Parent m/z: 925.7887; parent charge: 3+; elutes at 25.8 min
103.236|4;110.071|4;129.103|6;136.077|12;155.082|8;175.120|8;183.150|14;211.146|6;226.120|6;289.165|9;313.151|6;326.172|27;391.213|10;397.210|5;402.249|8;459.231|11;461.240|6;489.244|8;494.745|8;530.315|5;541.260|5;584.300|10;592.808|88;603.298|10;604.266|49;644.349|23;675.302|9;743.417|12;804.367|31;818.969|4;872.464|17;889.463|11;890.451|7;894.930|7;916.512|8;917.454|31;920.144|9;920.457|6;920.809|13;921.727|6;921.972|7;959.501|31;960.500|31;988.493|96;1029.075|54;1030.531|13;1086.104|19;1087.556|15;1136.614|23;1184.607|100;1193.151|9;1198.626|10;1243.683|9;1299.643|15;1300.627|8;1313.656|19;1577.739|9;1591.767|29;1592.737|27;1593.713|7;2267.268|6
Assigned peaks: 136.077 [Imm-Y] | 155.082 [int(PG)] | 175.120 [y1+] | 183.150 [int(PI-CO)] | 211.146 [int(PI)] | 226.120 [int(PGA)] | 289.165 [y2+] | 313.151 [int(PGAS)] | 326.172 [int(PID)] | 391.213 [b3+] | 397.210 [int(APID)] | 402.249 [y3+] | 459.231 [b8++] | 494.745 [b9++] | 530.315 [y4+] | 584.300 [y11-NH3++] | 592.808 [y11++] | 603.298 [b5+] | 604.266 [int(PIDYD)] | 644.349 [y5+] | 743.417 [y6+] | 804.367 [b7+] | 872.464 [y7+] | 889.463 [a8+] | 917.454 [b8+] | 959.501 [y8+] | 960.500 [a9+] | 988.493 [b9+] | 1030.531 [y9+] | 1087.556 [y10+] | 1184.607 [y11+] | 1198.626 [b11+] | 1299.643 [y12+] | 1313.656 [b12+] | 1577.739 [y14+] | 1591.767 [b14+]
Sequence: RAYPDSNIAPIDYDPGASEVNQLNR - 0.99
Modifications: none
Elemental formula: C119H183N35O42
Precursor error: +6.6 ppm
Matched intensity: 75%
Bond coverage: 19 of 24
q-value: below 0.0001
Observed mass: 2774.344 Da
Stretches of unproven order: R1-Y3, P4-D5, S6-N7, P10-I11

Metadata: The sample was sourced from Acididesulfobacillus acetoxydans. Experimental condition: strain: DSM 29876; material: cells; medium: anoxic basal medium with glycerol and yeast extract; time: mid-exponential phase; treatment: nitrate as electron acceptor (20 mM nitrate). Digestion enzyme: trypsin. These are HCD spectra acquired on Orbitrap Exploris 480.